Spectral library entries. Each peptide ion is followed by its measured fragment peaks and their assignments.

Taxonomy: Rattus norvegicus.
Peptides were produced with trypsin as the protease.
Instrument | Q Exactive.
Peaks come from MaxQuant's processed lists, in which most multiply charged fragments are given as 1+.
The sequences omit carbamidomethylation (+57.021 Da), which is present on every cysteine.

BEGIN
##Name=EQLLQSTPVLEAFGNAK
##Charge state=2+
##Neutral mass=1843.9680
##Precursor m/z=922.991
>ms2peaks
mass=129.066, height=238
mass=129.102, height=104 = y1-H2O
mass=130.086, height=90 = y1-NH3
mass=136.076, height=280
mass=147.076, height=130
mass=147.113, height=99 = y1
mass=159.091, height=360
mass=173.128, height=257
mass=175.119, height=90
mass=197.128, height=112 = internal-PV
mass=199.180, height=96 = internal-LL-CO
mass=200.139, height=91 = y2-H2O
mass=201.123, height=103 = y2-NH3
mass=212.102, height=109
mass=227.175, height=92 = internal-LL
mass=231.060, height=162
mass=233.128, height=385
mass=240.097, height=571 = b2-H2O
mass=241.081, height=123 = b2-NH3
mass=242.149, height=141 = internal-QL
mass=258.108, height=852 = b2
mass=261.122, height=289
mass=292.128, height=124
mass=307.142, height=122
mass=325.186, height=349
mass=353.181, height=920 = b3-H2O
mass=371.190, height=585 = b3
mass=388.099, height=330
mass=389.176, height=408
mass=389.221, height=107
mass=439.254, height=129 = internal-PVLE
mass=466.266, height=99 = b4-H2O
mass=473.186, height=104
mass=498.238, height=212
mass=501.183, height=314
mass=510.292, height=106 = internal-PVLEA
mass=536.281, height=298 = y5
mass=572.215, height=370
mass=607.319, height=385 = y6
mass=635.294, height=268
mass=639.257, height=131
mass=643.253, height=198
mass=661.240, height=218
mass=706.332, height=195
mass=736.361, height=218 = y7
mass=776.265, height=199
mass=828.417, height=107
mass=849.438, height=267 = y8
mass=864.395, height=193
mass=865.407, height=301
mass=963.473, height=234
mass=964.475, height=322
mass=990.363, height=210
mass=1045.566, height=999 = y10
mass=1062.534, height=265
mass=1089.431, height=177
mass=1146.618, height=183 = y11
mass=1202.514, height=108
mass=1206.517, height=140
mass=1233.644, height=526 = y12
mass=1273.547, height=168
mass=1344.641, height=304
mass=1361.732, height=186
mass=1474.776, height=128 = y14
END
Conf.: near certain, 99%